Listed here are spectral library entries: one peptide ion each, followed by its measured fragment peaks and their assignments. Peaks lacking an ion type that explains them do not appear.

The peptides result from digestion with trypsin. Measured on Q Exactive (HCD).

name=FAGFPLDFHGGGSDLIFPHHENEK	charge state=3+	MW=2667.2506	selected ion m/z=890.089
Mass, Abund, Ion
191.1174, 53, a2
219.1123, 65, b2
235.1184, 10, PH internal
276.1336, 100, b3
326.1702, 24, PLD internal
390.1981, 10, y3
397.1823, 14, y6++
445.7087, 17, y7++
473.2395, 8, FPLD internal
519.2417, 22, y4
610.2971, 16, PLDFH internal
656.2983, 44, y5
744.3029, 9, PHHENE internal
793.3572, 20, y6
872.3978, 10, y7-H2O
887.4214, 11, y16++
887.9182, 14, y16++ isotope
960.9511, 9, y17++
1037.4778, 35, y8
1114.5276, 11, y20-H2O++
1123.5333, 37, y20++
1124.0345, 65, y20++ isotope
1225.5728, 8, y22++
1263.6428, 9, y10
1636.7712, 19, y15
//
Confidence: secure, 99%